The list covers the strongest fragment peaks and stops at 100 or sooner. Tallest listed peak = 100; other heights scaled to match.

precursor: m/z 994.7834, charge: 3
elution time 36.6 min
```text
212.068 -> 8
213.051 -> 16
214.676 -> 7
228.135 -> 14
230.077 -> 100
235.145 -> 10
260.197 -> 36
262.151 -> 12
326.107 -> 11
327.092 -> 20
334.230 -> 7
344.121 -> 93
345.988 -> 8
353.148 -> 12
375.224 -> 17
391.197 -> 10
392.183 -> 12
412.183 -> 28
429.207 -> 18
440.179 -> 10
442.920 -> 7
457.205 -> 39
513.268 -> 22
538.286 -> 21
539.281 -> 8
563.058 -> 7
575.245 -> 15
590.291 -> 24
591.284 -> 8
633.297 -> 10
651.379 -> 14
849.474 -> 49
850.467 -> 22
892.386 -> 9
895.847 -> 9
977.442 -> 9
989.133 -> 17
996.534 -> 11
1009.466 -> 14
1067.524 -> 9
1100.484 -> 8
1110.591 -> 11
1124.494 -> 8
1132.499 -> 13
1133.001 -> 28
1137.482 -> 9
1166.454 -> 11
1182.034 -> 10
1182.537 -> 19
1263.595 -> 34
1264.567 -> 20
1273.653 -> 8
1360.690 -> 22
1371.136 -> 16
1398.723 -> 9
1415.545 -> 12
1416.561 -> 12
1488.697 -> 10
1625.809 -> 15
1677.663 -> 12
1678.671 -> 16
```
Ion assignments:
260.197  y2
375.224  y3
538.286  y4
651.379  y5
849.474  y7
996.534  y8
1110.591  y9
1273.653  y10
1360.690  y11
1625.809  y13
1009.466  y16^2+
1132.499  y18^2+
1182.034  y19^2+
230.077  b2
344.121  b3
457.205  b4
212.068  b2-18
213.051  b2-17
326.107  b3-18
327.092  b3-17
440.179  b4-17
429.207  a4
228.135  int NI
391.197  int NIY
392.183  int LYD
1133.001  y18^2+ 13C
1182.537  y19^2+ 13C
Best candidate: NDNIYVMDNYDHQSYNFPTLYDIK
Confidence: 0.99
Mods: none | Formula: C134H188N32O44S | Share of listed intensity explained: 59% | Cleavages seen: 16 of 23 | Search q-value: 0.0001 | Precursor neutral mass: 2981.328 Da | Residues whose order the peaks leave open: N1-D2, M7-D8, N9-D11, H12-Q13, P18-T19, I23-K24

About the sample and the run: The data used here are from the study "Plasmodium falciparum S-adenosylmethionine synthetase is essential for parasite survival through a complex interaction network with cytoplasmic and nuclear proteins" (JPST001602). Experimental condition: organism: Plasmodium falciparum; strain: NF54; extract: streptavidin pull-down of biotinylated proteins; method: nanoLC-MS/MS Orbitrap Exploris 480 DDA positive mode. Cleaved with trypsin. Ion dissociation was performed by HCD.